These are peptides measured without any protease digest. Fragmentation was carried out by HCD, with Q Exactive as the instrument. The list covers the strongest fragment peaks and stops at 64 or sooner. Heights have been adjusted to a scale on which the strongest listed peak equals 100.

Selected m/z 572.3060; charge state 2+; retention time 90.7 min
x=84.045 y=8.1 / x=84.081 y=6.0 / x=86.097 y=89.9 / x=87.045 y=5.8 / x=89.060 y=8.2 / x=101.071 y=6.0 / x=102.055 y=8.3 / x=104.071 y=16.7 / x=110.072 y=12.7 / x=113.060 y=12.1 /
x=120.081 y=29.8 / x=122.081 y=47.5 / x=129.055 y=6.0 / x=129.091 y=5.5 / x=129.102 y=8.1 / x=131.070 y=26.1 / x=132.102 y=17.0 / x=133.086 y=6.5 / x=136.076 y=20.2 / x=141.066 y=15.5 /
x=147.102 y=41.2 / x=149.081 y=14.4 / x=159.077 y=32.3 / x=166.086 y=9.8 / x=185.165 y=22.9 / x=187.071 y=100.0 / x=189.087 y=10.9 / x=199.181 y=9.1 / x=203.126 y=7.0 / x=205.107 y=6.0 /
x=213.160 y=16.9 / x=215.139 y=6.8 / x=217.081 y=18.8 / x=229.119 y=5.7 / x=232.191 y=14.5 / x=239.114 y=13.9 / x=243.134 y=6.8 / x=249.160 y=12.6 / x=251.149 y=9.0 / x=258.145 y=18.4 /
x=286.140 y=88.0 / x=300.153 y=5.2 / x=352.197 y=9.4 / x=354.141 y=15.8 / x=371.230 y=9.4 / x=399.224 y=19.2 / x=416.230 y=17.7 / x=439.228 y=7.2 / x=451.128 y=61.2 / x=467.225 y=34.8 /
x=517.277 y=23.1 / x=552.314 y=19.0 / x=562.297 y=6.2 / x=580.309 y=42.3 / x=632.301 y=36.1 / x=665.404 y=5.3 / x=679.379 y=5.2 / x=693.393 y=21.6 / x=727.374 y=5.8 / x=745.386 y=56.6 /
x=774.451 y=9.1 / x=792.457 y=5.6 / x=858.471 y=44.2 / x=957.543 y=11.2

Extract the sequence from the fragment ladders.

A precursor at m/z 572.3060 with charge 2+ means a neutral mass of 1142.597 Da.

y-ion series, C-terminus onward, starting at 19.018 (water plus a proton):
y1 166.086: +147.068 = F
y3 416.230: +250.144 = perhaps H + L/I (order unknown)
y4 517.277: +101.047 = T
y5 632.301: +115.024 = D
y6 745.386: +113.085 = L/I
y7 858.471: +113.085 = L/I
y8 957.543: +99.072 = V
Gap between the last y ion and the whole peptide (MH+): 186.06 = perhaps W, or A + D, or E + G (order unknown)

b ladder, starting at 1.007 for a proton, read from the N-terminus:
b(n) 187.071: +186.064 = perhaps W, or A + D, or E + G (order unknown)
b(n) 286.140: +99.069 = V
b(n) 399.224: +113.084 = L/I

These singly charged ions give only part of the sequence: {186.064}VLLDT{250.144}F. Leu and Ile weigh the same, so both are written L.

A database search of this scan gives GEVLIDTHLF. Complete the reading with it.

186.064: GE, 186.064 by calculation
250.144: HL, 250.143 by calculation
The peptide's calculated mass is 1142.597 Da.

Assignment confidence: firm, 99%
Annotated peaks:
- 84.045: E-H2O immonium
- 86.097: L/I immonium
- 102.055: E immonium
- 110.072: H immonium
- 120.081: F immonium
- 159.077: a2
- 166.086: y1
- 185.165: int VL-CO
- 187.071: b2
- 189.087: int DT-CO
- 213.160: int VL
- 217.081: int DT
- 229.119: int EV
- 239.114: int TH
- 251.149: int HL
- 258.145: a3
- 286.140: b3
- 352.197: int THL
- 354.141: int DTH
- 371.230: a4
- 399.224: b4
- 416.230: y3
- 467.225: int IDTH
- 517.277: y4
- 632.301: y5
- 727.374: y6-H2O
- 745.386: y6
- 858.471: y7
- 957.543: y8